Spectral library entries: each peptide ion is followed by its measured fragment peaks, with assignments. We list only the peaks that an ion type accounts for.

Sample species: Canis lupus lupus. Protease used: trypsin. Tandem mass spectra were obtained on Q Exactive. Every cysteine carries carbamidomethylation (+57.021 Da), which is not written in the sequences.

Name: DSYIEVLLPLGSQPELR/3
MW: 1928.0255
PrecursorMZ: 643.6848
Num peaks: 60
136.08 51 Imm-Y
175.07 8 a2
175.12 14 y1
183.15 28 int. LP-CO
185.16 3 int. VL-CO
199.18 3 int. LL-CO
201.12 6 int. EV-CO
203.07 5 b2
211.14 12 int. LP
213.16 5 int. VL
216.10 3 int. SQ
225.12 2 int. IE-H2O
227.10 2 int. PE
227.18 3 int. LL
229.12 14 int. EV
243.13 8 int. IE
249.16 5 int. YI-CO
257.65 4 y4^2
268.17 7 int. PLG
277.15 3 int. YI
288.20 16 y2
312.68 2 y5-H2O^2
324.19 4 int. IEV-H2O
338.13 2 a3
340.19 2 int. PEL
342.20 21 int. IEV
348.12 22 b3-H2O
355.20 3 int. PLGS
366.13 18 b3
406.20 5 int. YIE
451.22 3 a4
461.20 3 b4-H2O
479.21 12 b4
483.25 6 int. PLGSQ
489.77 5 y9-H2O^2
493.23 3 int. SYIE
497.27 8 y4-NH3
498.78 40 y9^2
505.26 4 int. YIEV
514.30 46 y4
555.32 5 y10^2
580.26 3 a5
590.24 5 b5-H2O
608.26 19 b5
625.33 3 y5-NH3
689.31 7 b6-H2O
707.32 22 b6
729.39 15 y6
768.40 3 y7-H2O
769.39 3 y7-NH3
786.41 82 y7
792.42 2 a7
802.40 4 b7-H2O
820.41 11 b7
882.47 2 y8-NH3
899.49 29 y8
978.53 7 y9-H2O
996.55 100 y9
1109.62 5 y10
1222.72 3 y11
P(correct): 99%

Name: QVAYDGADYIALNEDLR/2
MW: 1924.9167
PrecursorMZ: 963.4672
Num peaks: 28
136.08 75 Imm-Y
175.12 39 y1
200.14 70 a2
210.12 13 b2-H2O
228.13 58 b2
279.10 10 int. YD
281.16 20 b3-H2O
282.14 13 b3-NH3
288.20 64 y2
299.17 40 b3
336.12 13 int. YDG
350.14 13 int. AYD
407.15 11 int. AYDG
559.25 27 b5-H2O
560.23 15 b5-NH3
646.32 30 y5
687.31 12 b7-H2O
759.40 36 y6
802.33 13 b8-H2O
830.43 98 y7
943.52 48 y8
954.46 68 p-H2O^2
1106.58 50 y9
1221.61 59 y10
1292.65 32 y11
1349.67 81 y12
1464.69 100 y13
1698.80 93 y15
P(correct): 99%

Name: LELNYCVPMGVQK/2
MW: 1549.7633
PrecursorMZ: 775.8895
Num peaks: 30
129.10 12 y1-H2O
130.09 8 y1-NH3
133.04 8 Imm-C(cam)
136.07 18 Imm-Y
147.11 14 y1
215.14 28 a2
225.12 5 b2-H2O
243.13 53 b2
257.16 9 y2-H2O
258.14 8 y2-NH3
275.17 8 y2
285.15 22 int. GVQ
330.18 6 y6^2
339.17 5 int. ELN-H2O
356.22 6 b3
357.18 4 int. ELN
385.19 8 int. VPMG
391.20 52 int. LNY
431.26 11 y4
470.26 4 b4
513.25 6 int. PMGVQ
562.30 4 y5
633.32 5 b5
642.33 4 y6-NH3
659.35 100 y6
758.42 25 y7
918.45 30 y8
1081.52 25 y9
1195.56 17 y10
1308.64 10 y11
P(correct): 99%